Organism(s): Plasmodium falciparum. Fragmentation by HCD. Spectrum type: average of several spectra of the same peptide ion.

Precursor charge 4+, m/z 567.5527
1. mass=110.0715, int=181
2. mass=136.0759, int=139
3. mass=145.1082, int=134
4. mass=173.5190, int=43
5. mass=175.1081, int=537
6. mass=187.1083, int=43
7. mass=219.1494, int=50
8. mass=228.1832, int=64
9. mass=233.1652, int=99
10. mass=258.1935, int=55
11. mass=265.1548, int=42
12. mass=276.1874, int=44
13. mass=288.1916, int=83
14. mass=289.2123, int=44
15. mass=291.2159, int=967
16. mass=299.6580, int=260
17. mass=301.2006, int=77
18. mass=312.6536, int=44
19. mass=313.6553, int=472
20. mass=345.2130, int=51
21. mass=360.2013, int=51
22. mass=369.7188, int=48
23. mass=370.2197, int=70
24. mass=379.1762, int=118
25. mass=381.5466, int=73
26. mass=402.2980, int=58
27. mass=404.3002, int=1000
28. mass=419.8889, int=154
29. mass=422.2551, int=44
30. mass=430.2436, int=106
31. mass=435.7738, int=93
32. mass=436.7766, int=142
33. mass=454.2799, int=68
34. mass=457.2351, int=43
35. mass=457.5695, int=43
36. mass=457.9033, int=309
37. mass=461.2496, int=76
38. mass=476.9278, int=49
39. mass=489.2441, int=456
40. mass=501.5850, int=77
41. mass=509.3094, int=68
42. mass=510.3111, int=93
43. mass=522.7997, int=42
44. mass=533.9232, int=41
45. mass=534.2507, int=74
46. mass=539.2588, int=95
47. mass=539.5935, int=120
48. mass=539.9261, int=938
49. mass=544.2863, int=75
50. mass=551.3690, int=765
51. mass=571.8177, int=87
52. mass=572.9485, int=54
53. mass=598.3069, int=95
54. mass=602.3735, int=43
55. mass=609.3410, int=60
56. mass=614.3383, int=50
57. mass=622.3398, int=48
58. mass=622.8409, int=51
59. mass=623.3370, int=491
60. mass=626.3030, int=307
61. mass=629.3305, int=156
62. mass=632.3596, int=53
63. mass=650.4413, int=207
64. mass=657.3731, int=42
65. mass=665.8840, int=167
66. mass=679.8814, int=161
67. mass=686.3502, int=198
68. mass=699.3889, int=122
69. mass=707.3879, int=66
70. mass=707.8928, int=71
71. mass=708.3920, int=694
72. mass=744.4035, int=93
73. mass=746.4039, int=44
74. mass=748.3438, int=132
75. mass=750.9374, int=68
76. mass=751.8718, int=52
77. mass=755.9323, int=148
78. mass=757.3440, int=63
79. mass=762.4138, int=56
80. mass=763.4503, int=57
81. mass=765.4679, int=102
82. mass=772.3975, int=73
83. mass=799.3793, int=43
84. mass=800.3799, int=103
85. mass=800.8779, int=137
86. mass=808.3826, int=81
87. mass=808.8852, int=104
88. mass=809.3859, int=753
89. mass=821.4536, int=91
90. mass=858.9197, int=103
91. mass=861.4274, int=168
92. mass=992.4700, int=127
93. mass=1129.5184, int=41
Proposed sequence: [iTRAQ4plex]-TNEHMLK[iTRAQ4plex]DNMDVFLK[iTRAQ4plex] - 99%
Mods: an iTRAQ 4-plex tag on the N-terminus, an iTRAQ 4-plex tag on K7 and an iTRAQ 4-plex tag on K15
Calculated mass: 2266.1815 Da
Explained intensity: 59%
Backbone bonds with an ion: 13 of 14
Residues whose order the peaks leave open: T1-N2
Fragment assignments: 110.0715 -> immonium H, 145.1082 -> whole tag, 276.1874 -> y3++, 291.2159 -> y1, 313.6553 -> b4++, 360.2013 -> b2, 379.1762 -> b5++, 381.5466 -> b7+++, 404.3002 -> y2, 419.8889 -> b8+++, 457.9033 -> b9+++, 461.2496 -> a3, 489.2441 -> b3, 501.5850 -> b10+++, 539.9261 -> b11+++, 551.3690 -> y3, 571.8177 -> b7++, 572.9485 -> b12+++, 598.3069 -> a4, 626.3030 -> b4, 629.3305 -> b8++, 632.3596 -> internal MLK[iTRAQ4plex]D, 650.4413 -> y4, 686.3502 -> b9++, 699.3889 -> y9++, 751.8718 -> b10++, 755.9323 -> y10++, 757.3440 -> b5, 765.4679 -> y5, 800.3799 -> b11-H2O++, 800.8779 -> b11-NH3++, 809.3859 -> b11++, 821.4536 -> y11++, 858.9197 -> b12++